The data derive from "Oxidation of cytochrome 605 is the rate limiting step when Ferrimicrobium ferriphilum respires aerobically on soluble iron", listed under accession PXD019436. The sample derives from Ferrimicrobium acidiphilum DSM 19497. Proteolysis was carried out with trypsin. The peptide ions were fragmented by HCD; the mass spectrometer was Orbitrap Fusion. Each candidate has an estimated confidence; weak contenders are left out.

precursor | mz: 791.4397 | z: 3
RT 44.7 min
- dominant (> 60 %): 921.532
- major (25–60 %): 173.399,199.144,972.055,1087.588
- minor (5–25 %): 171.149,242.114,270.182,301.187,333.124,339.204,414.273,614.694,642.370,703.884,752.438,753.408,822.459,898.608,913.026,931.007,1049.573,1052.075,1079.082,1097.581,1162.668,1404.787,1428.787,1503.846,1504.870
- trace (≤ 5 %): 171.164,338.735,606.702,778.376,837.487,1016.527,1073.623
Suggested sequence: VVAC(+57.02)TPAGIVELLNLHGVDLPGK [confident, 99%]
Precursor error: +1.7 ppm | Backbone bonds with an ion: 13 of 22 | Protein: Bifunctional protein FolD (folD, A0A0D8FVW3) | Species: Ferrimicrobium acidiphilum | Order taken from the database: P6-A7, G8-I9, N14-L15, H16-D19, P21-K23
Peak identities: y3 (301.187) | y4 (414.273) | y8 (822.459) | y10 (1049.573) | y11 (1162.668) | y13 (1404.787) | y14 (1503.846) | y14(2+) (752.438) | y16(2+) (837.487) | y18(2+) (921.532) | y19(2+) (972.055) | y20(2+) (1052.075) | y21(2+) (1087.588) | b2 (199.144) | b3 (270.182) | b11 (1097.581) | y18-17(2+) (913.026) | y21-17(2+) (1079.082) | a2 (171.149) | AC(+57.02)T internal (333.124) | PAGI internal (339.204)